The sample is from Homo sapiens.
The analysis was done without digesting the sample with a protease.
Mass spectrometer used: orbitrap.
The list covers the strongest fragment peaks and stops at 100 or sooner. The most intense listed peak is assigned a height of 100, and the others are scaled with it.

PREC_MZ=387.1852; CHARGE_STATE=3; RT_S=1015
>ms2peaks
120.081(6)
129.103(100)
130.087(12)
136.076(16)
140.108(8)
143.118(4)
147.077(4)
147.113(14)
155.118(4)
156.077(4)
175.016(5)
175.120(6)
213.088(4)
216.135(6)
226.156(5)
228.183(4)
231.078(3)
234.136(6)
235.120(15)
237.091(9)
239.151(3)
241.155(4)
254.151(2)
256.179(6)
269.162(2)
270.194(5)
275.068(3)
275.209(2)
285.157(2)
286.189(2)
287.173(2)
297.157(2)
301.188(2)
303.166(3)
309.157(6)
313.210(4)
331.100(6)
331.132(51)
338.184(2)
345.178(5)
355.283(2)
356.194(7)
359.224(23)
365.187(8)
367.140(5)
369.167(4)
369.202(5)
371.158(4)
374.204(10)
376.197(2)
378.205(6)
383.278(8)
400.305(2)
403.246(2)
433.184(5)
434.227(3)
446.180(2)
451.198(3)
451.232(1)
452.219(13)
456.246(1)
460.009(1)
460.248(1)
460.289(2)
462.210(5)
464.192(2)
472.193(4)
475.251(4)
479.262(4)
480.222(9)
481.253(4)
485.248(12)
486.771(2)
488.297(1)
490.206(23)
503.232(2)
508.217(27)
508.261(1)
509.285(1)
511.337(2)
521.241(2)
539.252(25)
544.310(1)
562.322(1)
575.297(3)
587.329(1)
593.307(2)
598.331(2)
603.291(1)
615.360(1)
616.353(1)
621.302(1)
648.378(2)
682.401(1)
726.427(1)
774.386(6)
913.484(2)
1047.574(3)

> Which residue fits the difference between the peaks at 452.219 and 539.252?
The gap equals 87.033 and corresponds to serine (S), which has a residue mass of 87.032.

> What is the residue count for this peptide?
It has 11 residues.

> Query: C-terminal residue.
Methionine (M).

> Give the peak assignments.
237.09 = y2 | 365.19 = y3 | 452.22 = y4 | 539.25 = y5 | 235.12 = b2 | 451.20 = b4 | 508.22 = b5 | 621.30 = b6 | 301.19 = y3-64 | 475.25 = y5-64 | 521.24 = y5-18 | 503.23 = y10-17^2 | 433.18 = b4-18 | 490.21 = b5-18 | 603.29 = b6-18 | 480.22 = a5 | 593.31 = a6 | 269.16 = internal SKA-18 | 285.16 = internal SSK-18 | 287.17 = internal SKA | 303.17 = internal SSK | 345.18 = internal GISS | 371.16 = internal PDTG | 374.20 = internal SSKA

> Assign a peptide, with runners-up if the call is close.
1. HPDTGISSKAM[Oxidation] | very high

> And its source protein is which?
Histone H2B type 3-B (H2BC26, Q8N257), residues 50 to 60 (not unique: other genes encoding it, 14).

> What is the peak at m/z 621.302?
The ion b6 accounts for m/z 621.302: the first 6 residues (HPDTGI), charge 1+.

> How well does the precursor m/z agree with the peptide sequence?
Computed m/z 387.1853, giving -0.1 ppm error.

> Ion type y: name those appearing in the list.
y2, y3, y4 and y5.